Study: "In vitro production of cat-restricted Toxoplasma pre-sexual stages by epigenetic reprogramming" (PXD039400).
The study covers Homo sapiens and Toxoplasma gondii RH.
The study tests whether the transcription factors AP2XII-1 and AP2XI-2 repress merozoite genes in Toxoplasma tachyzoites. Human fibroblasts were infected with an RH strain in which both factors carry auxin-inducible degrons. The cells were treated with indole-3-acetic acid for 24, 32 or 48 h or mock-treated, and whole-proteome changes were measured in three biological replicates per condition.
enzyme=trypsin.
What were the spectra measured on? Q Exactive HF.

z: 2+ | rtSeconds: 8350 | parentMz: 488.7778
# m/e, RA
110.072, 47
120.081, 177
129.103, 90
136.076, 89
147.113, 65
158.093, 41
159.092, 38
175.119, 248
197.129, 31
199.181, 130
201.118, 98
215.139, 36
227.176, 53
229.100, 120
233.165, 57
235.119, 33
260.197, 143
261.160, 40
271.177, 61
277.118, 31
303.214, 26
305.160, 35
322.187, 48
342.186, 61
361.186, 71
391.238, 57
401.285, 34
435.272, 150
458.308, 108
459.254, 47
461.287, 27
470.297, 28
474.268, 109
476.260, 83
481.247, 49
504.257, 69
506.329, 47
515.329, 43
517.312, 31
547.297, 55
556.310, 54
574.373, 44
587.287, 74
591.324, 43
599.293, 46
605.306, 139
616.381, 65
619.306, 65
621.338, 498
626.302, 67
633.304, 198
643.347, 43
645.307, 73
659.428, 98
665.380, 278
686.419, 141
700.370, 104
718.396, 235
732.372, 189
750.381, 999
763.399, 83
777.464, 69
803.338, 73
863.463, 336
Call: LLEFLADR, 99%
Modified residues: none
Elemental formula: C45H73N11O13
Calculated mass: 975.5389 Da
Precursor mass error: +2.2 ppm
Intensity explained: 44%
Backbone bonds with an ion: 6 of 7
Precursor neutral mass: 975.541 Da
Peaks accounted for: 750.381 is y6 | 621.338 is y5 | 863.463 is y7 | 175.119 is y1 | 732.372 is y6-H2O | 120.081 is immonium F | 199.181 is a2 | 474.268 is y4 | 361.186 is y3 | 233.165 is internal-FL-CO | 227.176 is b2 | 158.093 is y1-NH3 | 261.160 is internal-FL | 277.118 is internal-EF